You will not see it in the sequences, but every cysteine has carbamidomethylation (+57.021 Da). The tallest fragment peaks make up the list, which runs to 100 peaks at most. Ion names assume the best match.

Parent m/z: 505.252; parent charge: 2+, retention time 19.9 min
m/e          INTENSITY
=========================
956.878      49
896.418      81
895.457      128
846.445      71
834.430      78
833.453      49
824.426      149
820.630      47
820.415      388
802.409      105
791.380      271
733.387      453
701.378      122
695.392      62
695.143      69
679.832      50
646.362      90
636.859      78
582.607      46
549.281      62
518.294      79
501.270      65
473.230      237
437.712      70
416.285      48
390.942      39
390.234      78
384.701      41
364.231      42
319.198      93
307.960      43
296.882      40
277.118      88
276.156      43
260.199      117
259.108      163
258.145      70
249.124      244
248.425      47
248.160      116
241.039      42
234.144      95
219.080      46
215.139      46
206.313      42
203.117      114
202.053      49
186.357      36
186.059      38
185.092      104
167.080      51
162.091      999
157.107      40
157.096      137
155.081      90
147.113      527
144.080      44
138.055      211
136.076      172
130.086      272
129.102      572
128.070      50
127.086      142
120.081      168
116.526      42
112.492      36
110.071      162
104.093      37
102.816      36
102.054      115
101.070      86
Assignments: 162.091 [a1], 129.102 [y1-H2O], 147.113 [y1], 733.387 [y7], 820.415 [y8], 130.086 [y1-NH3], 249.124 [a2], 120.081 [immonium F], 259.108 [b2-H2O], 248.160 [y2], 802.409 [y8-H2O], 319.198 [y3], 277.118 [b2], 101.070 [immonium Q], 518.294 [y5], 390.234 [y4], 501.270 [y5-NH3]
Top candidate: [Acetyl]-FSSQQAATK
Confidence in the match: almost certain
Formula: C43H68N12O16; Backbone bonds with an ion: 7 of 8; Organism: Homo sapiens; Precursor neutral mass: 1008.489 Da

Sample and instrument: Organism(s): Homo sapiens. Enzyme used for proteolysis: trypsin. Fragmentation type: HCD.